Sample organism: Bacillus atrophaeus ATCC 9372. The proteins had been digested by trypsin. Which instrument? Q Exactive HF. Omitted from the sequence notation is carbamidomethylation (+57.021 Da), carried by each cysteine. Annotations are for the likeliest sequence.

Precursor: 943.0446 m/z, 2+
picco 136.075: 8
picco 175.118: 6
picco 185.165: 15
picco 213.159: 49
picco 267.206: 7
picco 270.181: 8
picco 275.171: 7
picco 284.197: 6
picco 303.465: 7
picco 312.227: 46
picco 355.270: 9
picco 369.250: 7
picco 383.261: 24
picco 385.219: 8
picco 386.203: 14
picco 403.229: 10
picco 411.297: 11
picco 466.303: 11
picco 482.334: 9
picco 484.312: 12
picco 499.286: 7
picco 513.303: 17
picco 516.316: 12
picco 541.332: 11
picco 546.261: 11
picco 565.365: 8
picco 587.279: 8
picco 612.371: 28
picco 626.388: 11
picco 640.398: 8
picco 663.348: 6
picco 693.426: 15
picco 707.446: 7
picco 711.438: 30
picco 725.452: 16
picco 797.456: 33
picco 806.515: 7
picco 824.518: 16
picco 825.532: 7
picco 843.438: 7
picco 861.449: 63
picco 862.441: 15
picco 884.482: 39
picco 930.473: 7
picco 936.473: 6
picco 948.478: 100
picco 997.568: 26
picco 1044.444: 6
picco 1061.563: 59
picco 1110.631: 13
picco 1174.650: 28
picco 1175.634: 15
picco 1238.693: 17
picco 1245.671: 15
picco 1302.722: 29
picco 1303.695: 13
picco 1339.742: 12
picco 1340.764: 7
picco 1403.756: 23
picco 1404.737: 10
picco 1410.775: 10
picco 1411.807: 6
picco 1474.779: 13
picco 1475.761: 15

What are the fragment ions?
y8 = 948.478 | y7 = 861.449 | y9 = 1061.563 | b2 = 213.159 | b3 = 312.227 | y8-CH4SO = 884.482 | b8 = 711.438 | y12 = 1302.722 | y10 = 1174.650 | y9-CH4SO = 997.568 | y13 = 1403.756 | b9 = 824.518 | y11 = 1245.671 | a2 = 185.165 | b8-H2O = 693.426 | y3-NH3 = 386.203 | y14 = 1474.779 | y4 = 516.316 | b4 = 411.297 | y3 = 403.229 | b5 = 482.334 | b6-H2O = 565.365 | int. VVA = 270.181 | y3-H2O = 385.219 | b7 = 640.398 | b9-H2O = 806.515 | y7-H2O = 843.438 | y8-H2O = 930.473 | y4-NH3 = 499.286 | y2 = 275.171 | y5 = 663.348

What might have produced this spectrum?
1) VLVVATGALLSPTM(ox)IQQK: 0.99